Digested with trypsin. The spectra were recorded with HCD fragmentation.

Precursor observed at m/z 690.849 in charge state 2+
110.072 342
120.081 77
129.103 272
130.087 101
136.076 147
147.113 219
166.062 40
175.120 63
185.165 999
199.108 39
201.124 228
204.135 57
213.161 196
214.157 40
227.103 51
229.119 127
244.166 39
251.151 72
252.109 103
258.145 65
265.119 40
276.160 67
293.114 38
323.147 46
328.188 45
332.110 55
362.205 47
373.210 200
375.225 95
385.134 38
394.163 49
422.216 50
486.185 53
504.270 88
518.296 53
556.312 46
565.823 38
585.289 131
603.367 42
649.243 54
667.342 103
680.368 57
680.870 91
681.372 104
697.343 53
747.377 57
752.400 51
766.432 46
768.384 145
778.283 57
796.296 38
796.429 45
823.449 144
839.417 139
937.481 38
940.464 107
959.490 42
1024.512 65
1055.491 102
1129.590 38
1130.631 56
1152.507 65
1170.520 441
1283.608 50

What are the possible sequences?
HNAVFQVPDPEK (0.99)

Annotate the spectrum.
110.072 = imm(H); 120.081 = imm(F); 129.103 = y1-H2O; 130.087 = y1-NH3; 147.113 = y1; 252.109 = b2; 258.145 = y2-H2O; 276.160 = y2; 323.147 = b3; 373.210 = y3; 422.216 = b4; 585.289 = y5; 697.343 = b6; 959.490 = y8; 1129.590 = y10

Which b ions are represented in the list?
b2, b3, b4 and b6.

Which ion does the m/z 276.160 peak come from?
m/z 276.160, ion y2, the last 2 residues (EK), charge 1+.

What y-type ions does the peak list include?
y1, y2, y3, y5, y8 and y10.